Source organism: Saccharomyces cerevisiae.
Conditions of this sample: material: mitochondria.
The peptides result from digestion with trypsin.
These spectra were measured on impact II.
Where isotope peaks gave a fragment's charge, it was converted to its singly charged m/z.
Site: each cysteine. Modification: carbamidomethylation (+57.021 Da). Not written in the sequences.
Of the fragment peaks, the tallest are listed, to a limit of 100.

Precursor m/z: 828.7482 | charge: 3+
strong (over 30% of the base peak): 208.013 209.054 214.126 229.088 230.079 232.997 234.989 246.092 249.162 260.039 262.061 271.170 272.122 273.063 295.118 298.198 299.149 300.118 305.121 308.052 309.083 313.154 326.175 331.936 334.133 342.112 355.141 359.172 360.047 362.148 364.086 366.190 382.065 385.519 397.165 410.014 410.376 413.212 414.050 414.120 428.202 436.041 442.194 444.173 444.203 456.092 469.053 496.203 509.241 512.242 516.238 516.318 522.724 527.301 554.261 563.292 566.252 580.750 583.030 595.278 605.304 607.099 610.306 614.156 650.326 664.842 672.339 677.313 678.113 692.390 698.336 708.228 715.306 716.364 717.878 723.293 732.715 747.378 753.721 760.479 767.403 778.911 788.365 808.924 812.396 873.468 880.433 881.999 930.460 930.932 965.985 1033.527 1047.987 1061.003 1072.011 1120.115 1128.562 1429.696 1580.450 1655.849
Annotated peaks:
563.292  y5
650.326  y6 +S
716.364  y13(2+)
808.924  y15(2+) +GK
930.460  y18(2+) +DGA
965.985  y19(2+) +A
1128.562  y22(2+) +PVE
229.088  b2 +NN
554.261  b5 +PVE
214.126  y2-18
723.293  b7-17
Assignment: NNPVEADGAGKPSYHALLSSMLGR, 90%
Monoisotopic mass: 2483.2227 Da; Bond coverage: 7 of 23; Protein match: Acyl-coenzyme A oxidase (POX1, P13711); Residues: 703-726; Species: Saccharomyces cerevisiae